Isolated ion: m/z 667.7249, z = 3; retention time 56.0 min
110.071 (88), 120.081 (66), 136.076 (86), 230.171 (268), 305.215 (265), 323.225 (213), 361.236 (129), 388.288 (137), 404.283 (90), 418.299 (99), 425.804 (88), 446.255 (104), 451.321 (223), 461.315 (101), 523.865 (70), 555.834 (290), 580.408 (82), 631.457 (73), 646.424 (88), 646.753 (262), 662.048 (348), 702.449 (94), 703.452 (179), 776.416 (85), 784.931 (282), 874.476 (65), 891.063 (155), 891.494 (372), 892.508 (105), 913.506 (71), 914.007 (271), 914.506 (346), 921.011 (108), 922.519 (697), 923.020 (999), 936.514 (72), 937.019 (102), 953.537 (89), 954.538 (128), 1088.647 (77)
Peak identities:
- imm. F, 120.081
- whole tag, 305.215
- y3(2+), 361.236
- b5(2+), 446.255
- y1, 451.321
- b1, 461.315
- y6(2+), 555.834
- p-17(3+), 662.048
- y3-18, 703.452
- b5-17, 874.476
- b5, 891.494
Call: (tmtpro)-RAPFDLFENRK(tmtpro)
Est. probability: 90%
Mods: a TMTpro tag on the N-terminus and a TMTpro tag on K11
Molecular formula: C79[13C]14H147N21[15N]4O23
Mass error: +3.8 ppm
Share of listed intensity explained: 29%
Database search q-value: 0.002
Measured neutral mass: 2000.153 Da
Residues the ladder does not order: A2-D5, L6-E8, N9-R10

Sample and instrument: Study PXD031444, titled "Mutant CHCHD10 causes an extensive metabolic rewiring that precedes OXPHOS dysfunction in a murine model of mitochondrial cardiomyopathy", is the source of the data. The sample analysed here came from Mus musculus. Experimental condition: material: heart. Enzyme: trypsin. MS/MS on Orbitrap Fusion Lumos, fragmentation by HCD.